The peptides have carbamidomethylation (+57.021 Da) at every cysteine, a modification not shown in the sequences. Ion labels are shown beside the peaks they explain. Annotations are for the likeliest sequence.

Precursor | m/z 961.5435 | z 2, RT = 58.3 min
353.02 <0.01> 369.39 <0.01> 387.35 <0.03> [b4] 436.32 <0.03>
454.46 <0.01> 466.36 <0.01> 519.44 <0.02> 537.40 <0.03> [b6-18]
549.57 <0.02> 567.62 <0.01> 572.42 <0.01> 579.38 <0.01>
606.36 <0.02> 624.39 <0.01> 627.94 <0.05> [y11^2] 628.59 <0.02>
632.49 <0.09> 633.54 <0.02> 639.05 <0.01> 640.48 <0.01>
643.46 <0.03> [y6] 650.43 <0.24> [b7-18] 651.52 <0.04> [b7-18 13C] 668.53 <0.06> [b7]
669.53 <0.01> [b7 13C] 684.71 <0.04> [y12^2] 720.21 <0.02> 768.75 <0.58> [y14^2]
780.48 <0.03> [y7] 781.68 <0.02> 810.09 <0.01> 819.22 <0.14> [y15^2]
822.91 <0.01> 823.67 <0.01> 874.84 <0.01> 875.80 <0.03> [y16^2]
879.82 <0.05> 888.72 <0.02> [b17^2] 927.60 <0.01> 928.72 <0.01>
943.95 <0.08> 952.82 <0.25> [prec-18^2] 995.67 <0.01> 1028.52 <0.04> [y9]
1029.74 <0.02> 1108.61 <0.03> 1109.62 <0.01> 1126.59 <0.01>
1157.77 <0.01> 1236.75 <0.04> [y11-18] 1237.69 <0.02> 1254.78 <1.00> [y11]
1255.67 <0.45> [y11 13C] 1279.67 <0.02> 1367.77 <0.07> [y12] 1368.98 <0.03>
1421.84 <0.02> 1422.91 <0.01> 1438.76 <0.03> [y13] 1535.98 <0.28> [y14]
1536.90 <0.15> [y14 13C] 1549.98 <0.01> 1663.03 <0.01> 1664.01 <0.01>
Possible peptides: {"ATLTPALPETFHAAQLLK": "99%"}
Mods: none; Calculated monoisotopic mass: 1921.0673 Da; Cleavages seen: 10 of 17; Neutral mass: 1921.072 Da; Residues the ladder does not order: A1-T2, P8-E9, T10-F11, A13-L17

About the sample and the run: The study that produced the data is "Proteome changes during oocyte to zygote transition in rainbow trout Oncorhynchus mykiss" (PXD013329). In terms of species, the sample is from Oncorhynchus mykiss. The study measures proteome changes in rainbow trout eggs across the oocyte-to-zygote transition using label-free quantification. Eggs from six females were sampled unfertilized and at 50 min, 200 min and 15 h after fertilization. Sample conditions: material: egg; extract: 1% SDS lysate, in-gel trypsin digest. The peptides result from digestion with trypsin. Precursors were fragmented using CID; instrument: LTQ Orbitrap Elite. Fragment masses are of low resolution, good to about 0.5 m/z.